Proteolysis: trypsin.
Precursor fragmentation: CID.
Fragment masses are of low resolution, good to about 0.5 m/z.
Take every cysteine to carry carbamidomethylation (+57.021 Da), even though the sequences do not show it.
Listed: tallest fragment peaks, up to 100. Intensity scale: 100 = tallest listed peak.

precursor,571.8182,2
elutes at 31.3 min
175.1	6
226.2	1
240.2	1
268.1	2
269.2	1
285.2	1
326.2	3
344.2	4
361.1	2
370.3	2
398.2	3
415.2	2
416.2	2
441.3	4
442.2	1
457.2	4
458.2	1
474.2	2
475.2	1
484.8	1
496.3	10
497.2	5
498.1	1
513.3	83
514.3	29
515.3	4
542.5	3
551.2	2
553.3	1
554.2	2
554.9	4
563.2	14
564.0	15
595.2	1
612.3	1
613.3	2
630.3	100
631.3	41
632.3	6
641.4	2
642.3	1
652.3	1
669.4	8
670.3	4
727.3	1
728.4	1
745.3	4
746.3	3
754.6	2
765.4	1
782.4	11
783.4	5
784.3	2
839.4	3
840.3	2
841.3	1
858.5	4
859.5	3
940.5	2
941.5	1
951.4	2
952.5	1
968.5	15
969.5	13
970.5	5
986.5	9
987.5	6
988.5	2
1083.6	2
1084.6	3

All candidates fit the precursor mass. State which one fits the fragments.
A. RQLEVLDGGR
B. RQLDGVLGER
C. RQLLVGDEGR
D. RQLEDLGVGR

Candidate B, RQLDGVLGER. Ion matches (b and y): 9 for A, 15 for B, 11 for C and 9 for D.

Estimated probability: 99%
Identified fragments:
| m/z | ion |
|---|---|
| 175.1 | y1 |
| 361.1 | y3 |
| 474.2 | y4 |
| 630.3 | y6 |
| 745.3 | y7 |
| 858.5 | y8 |
| 986.5 | y9 |
| 398.2 | b3 |
| 513.3 | b4 |
| 669.4 | b6 |
| 782.4 | b7 |
| 839.4 | b8 |
| 968.5 | b9 |
| 344.2 | y3-17 |
| 457.2 | y4-17 |
| 496.3 | b4-17 |
| 951.4 | b9-17 |
| 370.3 | a3 |
| 641.4 | a6 |
| 458.2 | y4-17 M+1 |
| 475.2 | y4 M+1 |
| 497.2 | b4-17 M+1 |
| 514.3 | b4 M+1 |
| 631.3 | y6 M+1 |
| 670.3 | b6 M+1 |
| 783.4 | b7 M+1 |
| 840.3 | b8 M+1 |
| 952.5 | b9-17 M+1 |
| 987.5 | y9 M+1 |